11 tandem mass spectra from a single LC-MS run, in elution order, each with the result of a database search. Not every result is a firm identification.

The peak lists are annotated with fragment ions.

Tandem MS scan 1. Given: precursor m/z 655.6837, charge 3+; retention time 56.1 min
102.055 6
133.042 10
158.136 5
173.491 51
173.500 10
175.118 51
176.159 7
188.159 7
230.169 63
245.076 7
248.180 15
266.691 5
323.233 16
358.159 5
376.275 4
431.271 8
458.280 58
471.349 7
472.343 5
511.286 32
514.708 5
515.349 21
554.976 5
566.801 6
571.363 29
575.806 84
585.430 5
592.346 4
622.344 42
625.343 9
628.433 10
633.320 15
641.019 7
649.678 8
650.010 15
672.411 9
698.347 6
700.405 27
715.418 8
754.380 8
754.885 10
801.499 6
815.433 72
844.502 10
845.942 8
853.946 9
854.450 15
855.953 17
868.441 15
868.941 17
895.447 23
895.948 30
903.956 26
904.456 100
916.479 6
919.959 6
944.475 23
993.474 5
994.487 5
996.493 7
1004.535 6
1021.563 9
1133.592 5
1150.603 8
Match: not identified

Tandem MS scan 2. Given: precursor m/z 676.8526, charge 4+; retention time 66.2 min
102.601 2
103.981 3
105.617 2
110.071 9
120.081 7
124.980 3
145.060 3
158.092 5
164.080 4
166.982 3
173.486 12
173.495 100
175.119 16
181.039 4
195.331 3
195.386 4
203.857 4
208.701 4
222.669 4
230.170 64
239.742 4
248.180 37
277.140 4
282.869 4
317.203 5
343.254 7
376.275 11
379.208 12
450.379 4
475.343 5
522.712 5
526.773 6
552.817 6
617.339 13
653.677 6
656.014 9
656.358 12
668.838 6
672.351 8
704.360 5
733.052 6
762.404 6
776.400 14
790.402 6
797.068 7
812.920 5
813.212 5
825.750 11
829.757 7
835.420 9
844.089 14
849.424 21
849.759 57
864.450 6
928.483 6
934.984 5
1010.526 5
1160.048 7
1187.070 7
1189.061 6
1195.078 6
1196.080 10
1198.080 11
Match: unassigned

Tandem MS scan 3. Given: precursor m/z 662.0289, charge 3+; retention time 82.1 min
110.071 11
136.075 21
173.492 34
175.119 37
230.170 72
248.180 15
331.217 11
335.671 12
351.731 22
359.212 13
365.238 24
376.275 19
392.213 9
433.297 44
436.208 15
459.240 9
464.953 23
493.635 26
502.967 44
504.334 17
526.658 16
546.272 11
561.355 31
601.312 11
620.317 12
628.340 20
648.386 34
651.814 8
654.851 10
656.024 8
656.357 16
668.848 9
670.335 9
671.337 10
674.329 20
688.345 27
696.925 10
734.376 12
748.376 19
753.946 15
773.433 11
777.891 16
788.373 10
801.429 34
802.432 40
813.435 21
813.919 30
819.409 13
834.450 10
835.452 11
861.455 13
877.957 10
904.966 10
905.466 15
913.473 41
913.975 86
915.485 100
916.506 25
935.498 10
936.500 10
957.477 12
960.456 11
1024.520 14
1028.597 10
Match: none found

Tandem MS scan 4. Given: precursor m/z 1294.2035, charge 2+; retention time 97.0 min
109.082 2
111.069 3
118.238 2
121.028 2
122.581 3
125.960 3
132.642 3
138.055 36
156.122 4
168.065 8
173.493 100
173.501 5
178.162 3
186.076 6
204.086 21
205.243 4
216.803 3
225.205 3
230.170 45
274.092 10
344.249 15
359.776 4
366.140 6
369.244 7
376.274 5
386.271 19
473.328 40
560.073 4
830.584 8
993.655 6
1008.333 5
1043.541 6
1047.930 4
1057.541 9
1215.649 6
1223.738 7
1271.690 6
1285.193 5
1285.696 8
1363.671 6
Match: none found

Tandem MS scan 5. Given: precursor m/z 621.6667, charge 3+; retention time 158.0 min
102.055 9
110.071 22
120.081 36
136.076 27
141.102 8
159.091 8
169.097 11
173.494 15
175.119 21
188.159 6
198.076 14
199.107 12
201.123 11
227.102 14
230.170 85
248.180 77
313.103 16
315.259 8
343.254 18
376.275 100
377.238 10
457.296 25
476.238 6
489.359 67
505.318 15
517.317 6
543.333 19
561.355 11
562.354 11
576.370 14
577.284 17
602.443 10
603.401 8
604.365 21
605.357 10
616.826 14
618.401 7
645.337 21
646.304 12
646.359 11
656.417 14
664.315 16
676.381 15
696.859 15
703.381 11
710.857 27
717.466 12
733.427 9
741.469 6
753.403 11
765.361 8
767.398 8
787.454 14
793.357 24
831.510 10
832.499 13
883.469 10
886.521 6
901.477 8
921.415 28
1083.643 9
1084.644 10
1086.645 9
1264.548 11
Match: no reliable match

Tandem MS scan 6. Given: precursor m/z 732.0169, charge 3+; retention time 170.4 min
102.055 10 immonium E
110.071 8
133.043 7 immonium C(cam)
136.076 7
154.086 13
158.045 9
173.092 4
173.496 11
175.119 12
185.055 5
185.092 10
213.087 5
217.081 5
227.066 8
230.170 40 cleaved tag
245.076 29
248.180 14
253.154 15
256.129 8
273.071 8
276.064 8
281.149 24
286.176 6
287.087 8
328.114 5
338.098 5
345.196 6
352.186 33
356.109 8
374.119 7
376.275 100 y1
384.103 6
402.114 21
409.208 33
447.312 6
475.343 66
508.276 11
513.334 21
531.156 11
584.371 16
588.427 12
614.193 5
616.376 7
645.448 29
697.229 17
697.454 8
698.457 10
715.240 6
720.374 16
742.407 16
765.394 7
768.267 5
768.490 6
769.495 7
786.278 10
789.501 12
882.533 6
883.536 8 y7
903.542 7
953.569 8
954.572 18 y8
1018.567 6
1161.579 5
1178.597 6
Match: (ac)-EAC(cam)EGEGPDPRAPAAGNPK(tmt) (0.40) or anything else (0.60)

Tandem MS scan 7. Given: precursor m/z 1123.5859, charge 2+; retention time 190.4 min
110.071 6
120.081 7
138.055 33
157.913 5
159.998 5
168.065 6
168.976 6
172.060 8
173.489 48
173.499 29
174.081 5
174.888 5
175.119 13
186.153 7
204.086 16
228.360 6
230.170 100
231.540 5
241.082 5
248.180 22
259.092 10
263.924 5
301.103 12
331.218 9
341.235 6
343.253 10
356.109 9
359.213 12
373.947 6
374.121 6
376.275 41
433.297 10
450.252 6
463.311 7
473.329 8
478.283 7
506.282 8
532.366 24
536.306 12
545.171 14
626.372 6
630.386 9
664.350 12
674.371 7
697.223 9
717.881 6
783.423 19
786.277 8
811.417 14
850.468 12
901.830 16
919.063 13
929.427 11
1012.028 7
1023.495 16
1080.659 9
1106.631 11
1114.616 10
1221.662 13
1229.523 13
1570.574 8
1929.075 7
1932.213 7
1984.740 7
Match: none found

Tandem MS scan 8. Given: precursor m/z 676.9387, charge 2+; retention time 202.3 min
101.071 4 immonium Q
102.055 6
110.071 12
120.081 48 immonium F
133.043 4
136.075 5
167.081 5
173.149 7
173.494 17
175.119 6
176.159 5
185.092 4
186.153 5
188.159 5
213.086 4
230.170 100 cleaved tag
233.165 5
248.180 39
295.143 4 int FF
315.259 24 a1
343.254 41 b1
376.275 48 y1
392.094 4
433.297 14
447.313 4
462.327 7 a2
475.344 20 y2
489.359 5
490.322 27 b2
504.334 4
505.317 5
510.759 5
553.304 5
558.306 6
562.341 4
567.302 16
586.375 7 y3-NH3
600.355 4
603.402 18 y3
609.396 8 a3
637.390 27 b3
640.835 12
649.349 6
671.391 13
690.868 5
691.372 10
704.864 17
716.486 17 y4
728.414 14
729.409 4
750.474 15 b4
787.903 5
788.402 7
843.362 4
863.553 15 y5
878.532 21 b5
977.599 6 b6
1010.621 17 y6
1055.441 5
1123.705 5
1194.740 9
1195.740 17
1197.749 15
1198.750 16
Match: (tmt)-LFFLQVK(tmt) (0.90)
PTMs: a TMT 6/10/11-plex tag on the N-terminus and a TMT 6/10/11-plex tag on K7
Mass error: -0.4 ppm

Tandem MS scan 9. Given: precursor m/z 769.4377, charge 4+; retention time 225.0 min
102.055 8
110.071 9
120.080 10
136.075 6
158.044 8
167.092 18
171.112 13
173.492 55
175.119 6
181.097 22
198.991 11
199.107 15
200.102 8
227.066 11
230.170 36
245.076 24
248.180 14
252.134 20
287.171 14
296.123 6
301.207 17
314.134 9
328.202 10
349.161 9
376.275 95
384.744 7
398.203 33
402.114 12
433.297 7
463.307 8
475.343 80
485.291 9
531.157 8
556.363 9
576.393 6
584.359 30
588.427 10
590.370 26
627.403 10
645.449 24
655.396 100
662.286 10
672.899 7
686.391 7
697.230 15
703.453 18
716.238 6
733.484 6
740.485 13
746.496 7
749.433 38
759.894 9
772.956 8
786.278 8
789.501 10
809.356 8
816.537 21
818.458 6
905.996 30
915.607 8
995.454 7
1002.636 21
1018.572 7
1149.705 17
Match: no confident match

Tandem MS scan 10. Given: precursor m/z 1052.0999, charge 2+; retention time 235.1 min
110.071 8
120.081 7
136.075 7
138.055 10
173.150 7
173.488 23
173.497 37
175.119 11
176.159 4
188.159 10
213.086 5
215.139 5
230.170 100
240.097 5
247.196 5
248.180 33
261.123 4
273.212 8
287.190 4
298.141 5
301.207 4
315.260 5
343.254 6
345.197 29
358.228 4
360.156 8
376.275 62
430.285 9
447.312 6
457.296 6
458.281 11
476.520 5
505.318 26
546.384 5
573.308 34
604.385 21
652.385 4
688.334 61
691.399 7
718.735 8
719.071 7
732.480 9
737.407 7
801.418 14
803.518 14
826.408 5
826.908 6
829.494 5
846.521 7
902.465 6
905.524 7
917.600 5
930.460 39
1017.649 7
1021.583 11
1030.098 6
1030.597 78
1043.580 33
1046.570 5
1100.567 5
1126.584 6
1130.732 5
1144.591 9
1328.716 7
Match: none found

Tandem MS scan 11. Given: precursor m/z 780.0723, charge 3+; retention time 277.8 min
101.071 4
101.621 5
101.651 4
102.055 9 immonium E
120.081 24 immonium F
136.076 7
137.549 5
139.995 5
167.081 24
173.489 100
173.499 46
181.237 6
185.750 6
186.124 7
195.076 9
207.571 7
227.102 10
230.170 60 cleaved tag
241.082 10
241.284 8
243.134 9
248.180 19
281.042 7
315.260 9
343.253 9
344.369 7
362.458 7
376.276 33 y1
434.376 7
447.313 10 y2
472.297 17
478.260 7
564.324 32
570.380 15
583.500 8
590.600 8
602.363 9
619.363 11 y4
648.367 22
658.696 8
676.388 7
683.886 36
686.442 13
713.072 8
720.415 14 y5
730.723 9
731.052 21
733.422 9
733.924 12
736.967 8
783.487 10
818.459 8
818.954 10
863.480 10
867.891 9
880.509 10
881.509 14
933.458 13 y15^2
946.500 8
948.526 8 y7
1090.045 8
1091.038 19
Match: (tmt)-SRTPRGFDDELDTGDAK(tmt) (0.75) or anything else (0.25)

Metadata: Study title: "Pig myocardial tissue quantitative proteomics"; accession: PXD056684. Sample source (organism): Sus scrofa domesticus. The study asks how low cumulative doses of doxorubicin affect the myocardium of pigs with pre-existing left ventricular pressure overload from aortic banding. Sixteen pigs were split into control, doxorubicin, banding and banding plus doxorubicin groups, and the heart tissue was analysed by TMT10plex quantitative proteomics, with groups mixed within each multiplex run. Sample details: strain: Large White; material: myocardial tissue. Digested with trypsin. Fragmentation was carried out by HCD, with Orbitrap Fusion as the instrument.